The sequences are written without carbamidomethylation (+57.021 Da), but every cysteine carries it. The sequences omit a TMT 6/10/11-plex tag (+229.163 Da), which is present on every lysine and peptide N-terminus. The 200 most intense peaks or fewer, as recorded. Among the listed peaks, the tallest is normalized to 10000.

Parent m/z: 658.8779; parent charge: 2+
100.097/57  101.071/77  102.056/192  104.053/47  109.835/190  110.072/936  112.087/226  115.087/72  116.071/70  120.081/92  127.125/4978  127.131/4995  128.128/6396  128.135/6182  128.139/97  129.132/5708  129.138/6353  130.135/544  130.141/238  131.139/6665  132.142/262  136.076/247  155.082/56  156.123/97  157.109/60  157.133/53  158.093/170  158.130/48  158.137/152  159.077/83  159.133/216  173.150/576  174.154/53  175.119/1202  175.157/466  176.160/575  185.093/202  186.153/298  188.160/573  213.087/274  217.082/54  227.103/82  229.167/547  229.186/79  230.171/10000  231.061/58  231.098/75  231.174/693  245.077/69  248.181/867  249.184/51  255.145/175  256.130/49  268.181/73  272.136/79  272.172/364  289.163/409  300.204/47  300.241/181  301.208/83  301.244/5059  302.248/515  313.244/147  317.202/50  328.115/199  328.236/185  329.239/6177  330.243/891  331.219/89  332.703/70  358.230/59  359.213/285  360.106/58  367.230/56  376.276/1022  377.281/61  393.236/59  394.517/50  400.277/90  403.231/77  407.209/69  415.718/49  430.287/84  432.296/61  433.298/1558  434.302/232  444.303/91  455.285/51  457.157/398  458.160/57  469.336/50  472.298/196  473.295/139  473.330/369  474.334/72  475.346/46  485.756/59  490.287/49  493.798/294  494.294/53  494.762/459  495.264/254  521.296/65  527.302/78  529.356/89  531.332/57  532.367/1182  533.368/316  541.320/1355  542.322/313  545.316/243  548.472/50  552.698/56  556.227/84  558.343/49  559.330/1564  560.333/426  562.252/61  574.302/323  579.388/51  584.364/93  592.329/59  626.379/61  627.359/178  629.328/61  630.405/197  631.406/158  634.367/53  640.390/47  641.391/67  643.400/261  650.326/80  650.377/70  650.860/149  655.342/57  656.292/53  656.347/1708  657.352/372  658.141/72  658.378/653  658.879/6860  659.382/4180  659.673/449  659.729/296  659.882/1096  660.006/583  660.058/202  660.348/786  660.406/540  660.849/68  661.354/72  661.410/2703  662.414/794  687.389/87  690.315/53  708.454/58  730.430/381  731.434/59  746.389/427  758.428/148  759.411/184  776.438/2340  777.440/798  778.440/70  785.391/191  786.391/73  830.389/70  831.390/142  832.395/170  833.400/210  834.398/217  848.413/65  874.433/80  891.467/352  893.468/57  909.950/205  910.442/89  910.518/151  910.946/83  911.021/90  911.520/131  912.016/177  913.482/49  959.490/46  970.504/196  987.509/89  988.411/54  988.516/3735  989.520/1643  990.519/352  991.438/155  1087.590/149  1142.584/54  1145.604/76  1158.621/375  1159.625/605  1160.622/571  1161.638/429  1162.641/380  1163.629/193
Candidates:
- VPDN(deam)EVGK | near certain
Modified residues: deamidation on N4
Theoretical neutral mass: 1315.7389 Da
Mass error: +1.8 ppm
Share of listed intensity explained: 79%
Bond coverage: 7 of 7
Source protein: Eukaryotic translation initiation factor 5A (eif5a, I3KRW9)
Taxon: Oreochromis niloticus
Observed mass: 1315.741 Da
Order not shown by the fragments: none
Ions assigned: imm. E (102.056) | tag reporter (127.125) | tag reporter (127.131) | tag reporter (128.128) | tag reporter (128.135) | tag reporter (128.139) | tag reporter (129.132) | tag reporter (129.138) | tag reporter (130.135) | tag reporter (130.141) | tag reporter (131.139) | tag reporter isotope (132.142) | internal PD-CO (185.093) | internal PD (213.087) | internal N(deam)E-CO (217.082) | intact tag (230.171) | internal DN(deam) (231.061) | intact tag isotope (231.174) | internal N(deam)E (245.077) | a(1) (301.244) | a(1) isotope (302.248) | internal PDN(deam) (328.115) | b(1) (329.239) | b(1) isotope (330.243) | internal DN(deam)E (360.106) | y(1) (376.276) | y(1) isotope (377.281) | y(2) (433.298) | y(2) isotope (434.302) | internal PDN(deam)E (457.157) | internal PDN(deam)E isotope (458.160) | y(7)-H2O++ (485.756) | y(7)++ (494.762) | y(7)++ isotope (495.264) | y(3) (532.367) | y(3) isotope (533.368) | b(3) (541.320) | b(3) isotope (542.322) | internal PDN(deam)EV (556.227) | y(4)-H2O (643.400) | b(4) (656.347) | b(4) isotope (657.352) | parent++ (658.879) | parent++ isotope (659.382) | parent++ 2nd isotope (659.882) | y(4) (661.410) | y(4) isotope (662.414) | y(5)-H2O (758.428) | y(5)-NH3 (759.411) | y(5) (776.438) | y(5) isotope (777.440) | y(5) 2nd isotope (778.440) | b(5) (785.391) | b(5) isotope (786.391) | y(6)-NH3 (874.433) | y(6) (891.467) | y(7)-H2O (970.504) | y(7) (988.516) | y(7) isotope (989.520) | y(7) 2nd isotope (990.519)

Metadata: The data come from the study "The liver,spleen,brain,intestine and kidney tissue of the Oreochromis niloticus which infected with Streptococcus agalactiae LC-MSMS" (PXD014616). Source organism: Oreochromis niloticus niloticus. Sample details: fraction: 5. Cleavage enzyme: trypsin. The measurements used Q Exactive as the mass spectrometer and HCD for fragmentation.